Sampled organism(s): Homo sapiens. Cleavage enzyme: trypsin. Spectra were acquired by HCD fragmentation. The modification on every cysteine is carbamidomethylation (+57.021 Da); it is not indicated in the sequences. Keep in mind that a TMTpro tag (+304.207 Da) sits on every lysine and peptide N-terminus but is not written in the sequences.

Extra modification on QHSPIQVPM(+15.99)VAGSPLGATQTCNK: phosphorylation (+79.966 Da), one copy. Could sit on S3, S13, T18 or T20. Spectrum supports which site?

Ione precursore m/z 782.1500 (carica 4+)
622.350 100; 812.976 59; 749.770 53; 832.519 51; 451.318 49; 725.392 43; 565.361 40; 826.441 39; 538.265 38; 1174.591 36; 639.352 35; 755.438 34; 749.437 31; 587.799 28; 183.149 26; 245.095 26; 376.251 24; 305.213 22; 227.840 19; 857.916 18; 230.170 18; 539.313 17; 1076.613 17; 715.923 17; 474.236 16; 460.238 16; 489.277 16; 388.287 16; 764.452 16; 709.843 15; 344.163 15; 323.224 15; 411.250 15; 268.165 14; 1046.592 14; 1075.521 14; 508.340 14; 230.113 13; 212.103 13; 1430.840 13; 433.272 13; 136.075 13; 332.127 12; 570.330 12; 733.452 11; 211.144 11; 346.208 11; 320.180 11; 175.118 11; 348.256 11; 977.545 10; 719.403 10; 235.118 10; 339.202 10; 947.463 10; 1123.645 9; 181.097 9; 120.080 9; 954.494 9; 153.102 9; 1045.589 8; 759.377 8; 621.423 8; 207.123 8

Result: site S3, QHS(+79.97)PIQVPM(+15.99)VAGSPLGATQTCNK. Localization to S3 is in line with b(6)++ at 538.265, b(7)++ at 587.799 and b(7)+ at 1174.591; localization to S13 is not. Localization to S3 is in line with b(6)++ at 538.265, b(7)++ at 587.799 and b(7)+ at 1174.591; localization to T18 is not. On the basis of b(6)++ at 538.265, y(4)+ at 826.441 and b(7)+ at 1174.591, the site that fits is S3, not T20.

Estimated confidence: firm, 99%
Peak labels: y(1)+ 451.318, y(2)+ 565.361, y(3)+ 725.392, y(4)+ 826.441, y(5)+ 954.494, b(1)+ 433.272, b(2)+ 570.330, b(5)+ 947.463, b(5)++ 474.236, b(6)+ 1075.521, b(6)++ 538.265, b(7)+ 1174.591, b(7)++ 587.799, b(9)++ 709.843, b(10)++ 759.377, b(3)-H3PO4+ 639.352, b(3)-H3PO4++ 320.180, b(6)-H3PO4+ 977.545, b(6)-H3PO4++ 489.277, b(7)-H3PO4+ 1076.613, b(13)-H2O++ 857.916, internal-GAT-H2O 212.103, internal-GAT 230.113, internal-PLG 268.165, internal-PIQ 339.202, internal-VPM(+15.99) 344.163, intact tag 305.213